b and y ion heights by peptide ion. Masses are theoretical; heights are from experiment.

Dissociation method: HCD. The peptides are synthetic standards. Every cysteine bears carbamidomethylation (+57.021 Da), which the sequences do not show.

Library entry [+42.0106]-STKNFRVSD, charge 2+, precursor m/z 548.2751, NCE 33
    134.045(20) [y_1]
    221.077(90) [y_2]
    320.145(10) [y_3]
    359.193(20) [b_3]
    388.706(130) [b_6++]
    433.230(190) [y_7++]
    438.240(40) [b_7++]
    473.235(50) [b_4]
    476.246(100) [y_4]
    481.756(50) [b_8++]
    483.754(140) [y_8++]
    623.315(330) [y_5]
    737.358(999) [y_6]
    776.405(30) [b_6]
    865.453(170) [y_7]
    966.500(50) [y_8]

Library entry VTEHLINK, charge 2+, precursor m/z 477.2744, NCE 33
    147.113(659) [y_1]
    201.123(190) [b_2]
    261.156(999) [y_2]
    312.695(280) [y_5++]
    374.240(290) [y_3]
    377.216(80) [y_6++]
    427.740(639) [y_7++]
    467.225(260) [b_4]
    487.324(290) [y_4]
    580.309(310) [b_5]
    624.383(480) [y_5]
    753.425(320) [y_6]
    854.473(390) [y_7]

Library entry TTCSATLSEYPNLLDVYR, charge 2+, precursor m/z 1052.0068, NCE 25
    175.119(60) [y_1]
    203.103(20) [b_2]
    338.182(110) [y_2]
    363.133(40) [b_3]
    437.251(110) [y_3]
    450.165(40) [b_4]
    521.202(80) [b_5]
    552.278(170) [y_4]
    622.250(90) [b_6]
    665.362(110) [y_5]
    735.334(100) [b_7]
    778.446(40) [y_6]
    822.366(50) [b_8]
    892.489(50) [y_7]
    950.959(50) [y_16++]
    951.409(40) [b_9]
    989.541(999) [y_8]
    1114.472(100) [b_10]
    1152.605(559) [y_9]
    1281.647(310) [y_10]
    1368.679(819) [y_11]
    1438.652(30) [b_13]
    1481.763(250) [y_12]
    1582.811(230) [y_13]
    1653.848(50) [y_14]
    1740.880(50) [y_15]